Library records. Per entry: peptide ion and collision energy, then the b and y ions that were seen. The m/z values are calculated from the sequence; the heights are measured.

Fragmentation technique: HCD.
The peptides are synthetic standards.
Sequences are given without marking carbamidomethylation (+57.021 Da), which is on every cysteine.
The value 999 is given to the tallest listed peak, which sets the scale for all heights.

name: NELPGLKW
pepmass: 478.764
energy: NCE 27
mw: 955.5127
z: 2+
peaks:
  205.097: 39  # y1
  244.093: 573  # b2
  300.679: 106  # y5^2
  333.192: 97  # y2
  357.177: 310  # b3
  357.221: 20  # y6^2
  446.276: 15  # y3
  454.230: 3  # b4
  503.298: 39  # y4
  511.251: 4  # b5
  600.350: 999  # y5
  624.335: 12  # b6
  713.434: 265  # y6
  752.430: 2  # b7
  842.477: 15  # y7

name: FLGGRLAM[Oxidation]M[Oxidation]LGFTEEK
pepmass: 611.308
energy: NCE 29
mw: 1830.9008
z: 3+
peaks:
  147.113: 177  # y1
  261.160: 200  # b2
  276.155: 91  # y2
  405.198: 34  # y3
  505.252: 25  # b9^2
  506.246: 70  # y4
  561.794: 44  # b10^2
  653.314: 29  # y5
  710.336: 180  # y6
  757.871: 35  # y13^2
  778.884: 51  # b14^2
  786.381: 999  # y14^2
  823.420: 52  # y7
  842.923: 146  # y15^2
  862.460: 47  # b8
  1009.496: 35  # b9

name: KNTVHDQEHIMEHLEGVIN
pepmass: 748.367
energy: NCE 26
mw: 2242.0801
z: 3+
peaks:
  133.061: 915  # y1
  243.145: 52  # b2
  246.145: 606  # y2
  545.257: 166  # b9^2
  601.799: 93  # b10^2
  667.320: 234  # b11^2
  695.347: 200  # b6
  800.370: 258  # b13^2
  856.912: 154  # b14^2
  900.920: 69  # y15^2
  921.434: 273  # b15^2
  949.944: 525  # b16^2
  950.455: 329  # y16^2
  952.448: 85  # b8
  999.479: 999  # b17^2
  1056.021: 353  # b18^2

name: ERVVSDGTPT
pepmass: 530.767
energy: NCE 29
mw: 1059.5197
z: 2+
peaks:
  120.066: 2  # y1
  217.118: 999  # y2
  286.151: 7  # b2
  318.166: 9  # y3
  343.677: 1  # b6^2
  372.188: 2  # b7^2
  375.187: 1  # y4
  385.219: 4  # b3
  422.712: 6  # b8^2
  471.238: 5  # b9^2
  484.288: 18  # b4
  571.320: 6  # b5
  577.246: 1  # y6
  686.347: 28  # b6
  743.368: 20  # b7
  844.416: 263  # b8

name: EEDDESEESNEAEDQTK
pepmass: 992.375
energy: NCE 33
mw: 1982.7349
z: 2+
peaks:
  248.160: 158  # y2
  259.092: 151  # b2
  491.246: 473  # y4
  620.289: 195  # y5
  691.326: 645  # y6
  705.221: 160  # b6
  820.368: 202  # y7
  934.411: 211  # y8
  1021.443: 999  # y9
  1150.486: 629  # y10
  1279.528: 265  # y11
  1366.560: 258  # y12

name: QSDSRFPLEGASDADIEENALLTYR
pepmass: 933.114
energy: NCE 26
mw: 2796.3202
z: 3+
peaks:
  175.119: 109  # y1
  216.098: 67  # b2
  331.125: 70  # b3
  338.182: 196  # y2
  409.693: 19  # b7^2
  439.230: 485  # y3
  466.235: 22  # b8^2
  490.264: 12  # y8^2
  530.757: 21  # b9^2
  552.314: 424  # y4
  559.267: 64  # b10^2
  574.258: 63  # b5
  594.786: 69  # b11^2
  638.302: 52  # b12^2
  665.398: 331  # y5
  695.815: 127  # b13^2
  721.326: 153  # b6
  731.334: 113  # b14^2
  736.435: 204  # y6
  788.847: 368  # b15^2
  818.379: 22  # b7
  845.389: 66  # b16^2
  850.478: 381  # y7
  909.911: 42  # b17^2
  931.463: 163  # b8
  974.432: 50  # b18^2
  979.521: 529  # y8
  1031.453: 37  # b19^2
  1039.008: 16  # y19^2
  1060.506: 259  # b9
  1066.972: 68  # b20^2
  1108.563: 999  # y9
  1112.542: 17  # y20^2
  1117.527: 75  # b10
  1123.514: 24  # b21^2
  1188.564: 145  # b11
  1190.593: 32  # y21^2
  1221.647: 261  # y10
  1234.109: 34  # y22^2
  1275.596: 63  # b12
  1291.622: 55  # y23^2
  1336.674: 293  # y11
  1390.623: 60  # b13
  1407.711: 90  # y12
  1461.661: 28  # b14
  1522.738: 65  # y13
  1576.687: 110  # b15
  1609.770: 80  # y14
  1680.807: 14  # y15
  1689.771: 21  # b16
  1737.829: 25  # y16

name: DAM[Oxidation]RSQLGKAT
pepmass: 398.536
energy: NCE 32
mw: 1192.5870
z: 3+
peaks:
  120.066: 722  # y1
  187.071: 553  # b2
  191.103: 349  # y2
  245.155: 47  # y5^2
  245.608: 103  # b4^2
  289.124: 47  # b5^2
  319.198: 298  # y3
  334.107: 54  # b3
  353.153: 51  # b6^2
  376.219: 999  # y4
  430.751: 435  # y8^2
  438.206: 43  # b8^2
  489.303: 405  # y5
  490.208: 170  # b4
  504.269: 355  # y9^2
  577.240: 174  # b5
  705.298: 307  # b6

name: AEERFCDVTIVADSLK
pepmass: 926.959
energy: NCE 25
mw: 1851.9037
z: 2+
peaks:
  147.113: 160  # y1
  260.197: 124  # y2
  347.229: 250  # y3
  462.256: 121  # y4
  533.293: 200  # y5
  611.282: 130  # b10^2
  632.361: 212  # y6
  660.816: 71  # b11^2
  696.335: 82  # b12^2
  826.919: 999  # y14^2
  846.493: 51  # y8
  908.357: 244  # b7
  945.562: 285  # y9
  1007.425: 65  # b8
  1108.473: 127  # b9
  1221.557: 196  # b10
  1320.625: 147  # b11
  1391.662: 131  # b12
  1506.689: 235  # b13
  1593.721: 86  # b14
  1706.805: 136  # b15

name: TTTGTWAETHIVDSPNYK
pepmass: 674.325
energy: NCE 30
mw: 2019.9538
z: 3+
peaks:
  147.113: 114  # y1
  203.103: 514  # b2
  310.176: 115  # y2
  361.172: 22  # b4
  424.219: 21  # y3
  521.272: 140  # y4
  536.775: 97  # y9^2
  587.299: 138  # y10^2
  608.304: 493  # y5
  648.299: 54  # b6
  651.820: 70  # y11^2
  687.338: 334  # y12^2
  723.331: 214  # y6
  780.378: 437  # y13^2
  822.399: 438  # y7
  830.902: 246  # y14^2
  859.413: 521  # y15^2
  909.936: 999  # y16^2
  935.483: 222  # y8
  960.460: 52  # y17^2
  1072.542: 180  # y9
  1173.590: 98  # y10
  1302.632: 72  # y11
  1373.670: 56  # y12